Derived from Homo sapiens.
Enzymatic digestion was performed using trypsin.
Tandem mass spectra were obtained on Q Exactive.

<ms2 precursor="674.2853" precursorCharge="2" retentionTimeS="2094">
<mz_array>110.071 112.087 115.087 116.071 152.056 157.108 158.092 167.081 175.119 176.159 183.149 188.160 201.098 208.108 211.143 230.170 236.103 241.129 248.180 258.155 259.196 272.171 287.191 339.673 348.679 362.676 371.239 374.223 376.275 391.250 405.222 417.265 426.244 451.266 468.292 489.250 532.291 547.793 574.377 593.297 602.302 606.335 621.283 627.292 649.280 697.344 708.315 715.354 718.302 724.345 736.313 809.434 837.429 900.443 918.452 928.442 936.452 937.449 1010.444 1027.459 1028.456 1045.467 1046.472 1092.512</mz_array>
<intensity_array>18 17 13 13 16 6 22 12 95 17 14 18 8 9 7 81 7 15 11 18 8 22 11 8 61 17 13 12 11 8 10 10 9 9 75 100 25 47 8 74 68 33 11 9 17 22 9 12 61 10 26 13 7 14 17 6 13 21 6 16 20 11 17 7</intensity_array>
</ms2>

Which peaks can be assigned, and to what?
y1 +R = 175.119, y4 +PIM[Oxidation] = 532.291, b1 +[TMT6plex]-G = 287.191, b2 +S = 374.223, b3 +D = 489.250, b4 +C[Carbamidomethyl] = 649.280, y1-H2O = 157.108, y1-NH3 = 158.092, y2-CH4SO = 258.155, y3-CH4SO = 371.239, y4-CH4SO = 468.292, b5-H3PO4 = 718.302, b7-H3PO4 = 928.442, a1 = 259.196, a4 = 621.283, immonium R-NH3 = 112.087, intact tag = 230.170

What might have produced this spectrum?
[TMT6plex]-GSDC[Carbamidomethyl]S[Phospho]PIM[Oxidation]R (99%)

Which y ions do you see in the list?
y1 and y4.

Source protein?
Syntabulin (SYBU, Q9NX95), residues 237 to 245.